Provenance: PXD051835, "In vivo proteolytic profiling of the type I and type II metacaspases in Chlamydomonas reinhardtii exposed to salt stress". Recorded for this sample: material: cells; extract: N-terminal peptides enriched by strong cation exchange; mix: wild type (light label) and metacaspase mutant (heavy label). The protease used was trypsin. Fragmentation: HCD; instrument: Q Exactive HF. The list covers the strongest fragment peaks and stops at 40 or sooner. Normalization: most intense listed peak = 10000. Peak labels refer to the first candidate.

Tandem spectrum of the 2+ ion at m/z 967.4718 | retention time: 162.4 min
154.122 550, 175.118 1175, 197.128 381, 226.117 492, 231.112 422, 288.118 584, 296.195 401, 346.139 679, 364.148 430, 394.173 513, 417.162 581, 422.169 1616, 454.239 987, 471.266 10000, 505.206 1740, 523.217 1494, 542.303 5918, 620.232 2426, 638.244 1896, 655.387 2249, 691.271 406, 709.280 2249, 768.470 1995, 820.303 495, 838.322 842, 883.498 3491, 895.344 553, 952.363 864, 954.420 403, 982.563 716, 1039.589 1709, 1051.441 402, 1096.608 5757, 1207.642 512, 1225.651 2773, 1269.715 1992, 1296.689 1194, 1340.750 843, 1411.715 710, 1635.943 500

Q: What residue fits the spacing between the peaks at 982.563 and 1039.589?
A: For a gap of 57.026, the match is glycine (G), with residue mass 57.021.

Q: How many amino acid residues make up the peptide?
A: Number of residues: 18.

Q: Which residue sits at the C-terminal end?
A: Arginine (R).

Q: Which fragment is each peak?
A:
| m/z | ion |
|---|---|
| 175.118 | y1 |
| 471.266 | y4 |
| 542.303 | y5 |
| 655.387 | y6 |
| 768.470 | y7 |
| 883.498 | y8 |
| 982.563 | y9 |
| 1039.589 | y10 |
| 1096.608 | y11 |
| 1225.651 | y12 |
| 1296.689 | y13 |
| 1411.715 | y14 |
| 422.169 | b3 |
| 523.217 | b4 |
| 638.244 | b5 |
| 709.280 | b6 |
| 838.322 | b7 |
| 895.344 | b8 |
| 952.363 | b9 |
| 1051.441 | b10 |
| 454.239 | y4-NH3 |
| 1207.642 | y12-H2O |
| 505.206 | b4-H2O |
| 620.232 | b5-H2O |
| 691.271 | b6-H2O |
| 394.173 | a3 |
| 226.117 | int. PQ |
| 288.118 | int. TDA |
| 346.139 | int. FTD-H2O |
| 364.148 | int. FTD |
| 417.162 | int. TDAE |

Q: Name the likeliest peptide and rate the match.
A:
1. [Gln->pyro-Glu]-QYFTDAEGGVDLLAPQAR (confidence 0.99)

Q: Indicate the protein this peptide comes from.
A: 15-cis-phytoene synthase (PSY, Q6J214), residues 311 to 328.